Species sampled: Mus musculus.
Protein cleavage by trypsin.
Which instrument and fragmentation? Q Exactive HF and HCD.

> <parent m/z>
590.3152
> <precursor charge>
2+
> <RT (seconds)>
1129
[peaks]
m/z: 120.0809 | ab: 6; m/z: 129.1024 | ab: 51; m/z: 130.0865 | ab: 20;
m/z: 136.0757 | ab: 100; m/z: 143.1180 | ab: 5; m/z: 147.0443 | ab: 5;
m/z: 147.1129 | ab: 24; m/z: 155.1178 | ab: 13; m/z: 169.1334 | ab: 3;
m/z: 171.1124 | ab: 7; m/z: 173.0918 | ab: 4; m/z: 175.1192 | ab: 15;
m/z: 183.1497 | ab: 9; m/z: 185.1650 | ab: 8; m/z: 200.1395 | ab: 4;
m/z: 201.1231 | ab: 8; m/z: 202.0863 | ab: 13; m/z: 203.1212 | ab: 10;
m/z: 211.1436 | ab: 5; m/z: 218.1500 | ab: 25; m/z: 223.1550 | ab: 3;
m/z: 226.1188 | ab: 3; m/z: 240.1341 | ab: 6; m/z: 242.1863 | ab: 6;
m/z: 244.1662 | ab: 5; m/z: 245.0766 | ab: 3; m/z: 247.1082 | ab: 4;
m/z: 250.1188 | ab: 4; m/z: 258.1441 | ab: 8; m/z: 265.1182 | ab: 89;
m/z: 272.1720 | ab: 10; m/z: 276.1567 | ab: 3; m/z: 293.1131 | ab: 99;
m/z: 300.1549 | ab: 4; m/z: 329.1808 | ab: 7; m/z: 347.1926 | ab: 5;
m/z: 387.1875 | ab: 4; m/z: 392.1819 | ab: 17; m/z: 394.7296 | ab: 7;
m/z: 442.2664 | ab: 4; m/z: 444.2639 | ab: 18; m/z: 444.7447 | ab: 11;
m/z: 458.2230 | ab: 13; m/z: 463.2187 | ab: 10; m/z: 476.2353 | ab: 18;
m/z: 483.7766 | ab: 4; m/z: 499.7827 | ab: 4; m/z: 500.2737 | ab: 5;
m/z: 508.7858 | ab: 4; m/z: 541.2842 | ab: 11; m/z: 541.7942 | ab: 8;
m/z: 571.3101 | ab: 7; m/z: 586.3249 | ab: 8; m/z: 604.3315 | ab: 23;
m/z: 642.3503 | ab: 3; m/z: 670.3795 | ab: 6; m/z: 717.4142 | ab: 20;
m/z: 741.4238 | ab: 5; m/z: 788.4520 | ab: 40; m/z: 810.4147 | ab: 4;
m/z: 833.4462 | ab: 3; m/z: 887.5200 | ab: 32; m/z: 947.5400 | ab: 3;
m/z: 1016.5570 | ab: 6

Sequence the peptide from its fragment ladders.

Converting the precursor at m/z 590.3152 (2+) to neutral mass gives 1178.616 Da.

y series from the C-terminal end, starting value H2O + H+ (19.018):
y1 147.1129: +128.0951 = K
y2 218.1500: +71.0371 = A
y3 347.1926: +129.0426 = E
y4 476.2353: +129.0427 = E
y5 604.3315: +128.0962 = K
y6 717.4142: +113.0827 = L/I
y7 788.4520: +71.0378 = A
y8 887.5200: +99.0680 = V
y9 1016.5570: +129.0370 = E
From the last y ion up to MH+: 163.07 = Y

b ladder, read from the N-terminal end, beginning with a proton (1.007):
b2 293.1131: +292.1058 = tentatively E + Y, order unknown
b3 392.1819: +99.0688 = V
b4 463.2187: +71.0368 = A
b? 833.4462: +370.2275 = a gap, left open
Remainder from the last b ion to MH+ minus water: 328.17 = a gap, left open

The spectrum is assigned to YEVAIKEEAK, calculated mass 1178.618 Da. These steps cannot tell L from I.

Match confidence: very high, 99%
Fragment annotation:
136.0757 imm. Y
293.1131 b2+
265.1182 a2+
129.1024 y1-H2O+
788.4520 y7+
887.5200 y8+
218.1500 y2+
147.1129 y1+
604.3315 y5+
717.4142 y6+
130.0865 y1-NH3+
476.2353 y4+
444.2639 y8++
392.1819 b3+
458.2230 y4-H2O+
463.2187 b4+
201.1231 y2-NH3+
258.1441 internal KE
586.3249 y5-H2O+
329.1808 y3-H2O+
394.7296 y7++
171.1124 internal VA
240.1341 internal KE-H2O
242.1863 internal IK
1016.5570 y9+
500.2737 y9-NH3++
347.1926 y3+
143.1180 internal VA-CO
499.7827 y9-H2O++
508.7858 y9++
387.1875 internal KEE
200.1395 y2-H2O+
300.1549 internal EVA
442.2664 internal AIKE
833.4462 b7+